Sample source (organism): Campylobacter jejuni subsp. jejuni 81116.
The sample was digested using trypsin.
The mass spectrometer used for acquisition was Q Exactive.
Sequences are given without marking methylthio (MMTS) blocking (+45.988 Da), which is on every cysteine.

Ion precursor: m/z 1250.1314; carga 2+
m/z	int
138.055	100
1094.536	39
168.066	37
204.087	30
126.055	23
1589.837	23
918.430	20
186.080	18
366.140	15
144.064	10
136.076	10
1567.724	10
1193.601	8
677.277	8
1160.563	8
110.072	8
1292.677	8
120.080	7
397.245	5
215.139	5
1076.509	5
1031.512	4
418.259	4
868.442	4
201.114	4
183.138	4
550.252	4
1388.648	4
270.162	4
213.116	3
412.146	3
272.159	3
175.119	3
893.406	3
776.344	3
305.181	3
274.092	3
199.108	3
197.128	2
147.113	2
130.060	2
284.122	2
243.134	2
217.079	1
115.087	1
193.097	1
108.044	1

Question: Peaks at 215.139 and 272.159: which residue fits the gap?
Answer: With a residue mass of 57.021, glycine (G) matches the gap of 57.020.

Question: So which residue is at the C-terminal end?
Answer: Lysine, written K.

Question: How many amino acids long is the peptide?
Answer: The peptide is 23 residues long.

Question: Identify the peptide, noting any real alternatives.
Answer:
1) TLGYDVFNPSIVVPEYTADIGTK | 99%

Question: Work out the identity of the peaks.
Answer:
imm F 120.080
imm Y 136.076
y1 147.113
b2-H2O 197.128
b2 215.139
b3 272.159
y3 305.181
int. PSIV 397.245
y4 418.259
b5 550.252
int. PEYTAD 677.277
y8 868.442
b8-NH3 893.406
b10-H2O 1076.509
b10 1094.536
y11 1193.601
y12 1292.677
y15 1589.837

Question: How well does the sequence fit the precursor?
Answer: theoretical_mz=1250.1363; error=-3.9 ppm.

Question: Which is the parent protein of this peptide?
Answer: Type I restriction enzyme R protein N-terminal domain-containing protein (GZ535_000105, A0A6C8BM96), residues 38 to 60 (not unique: other genes encoding it, 6).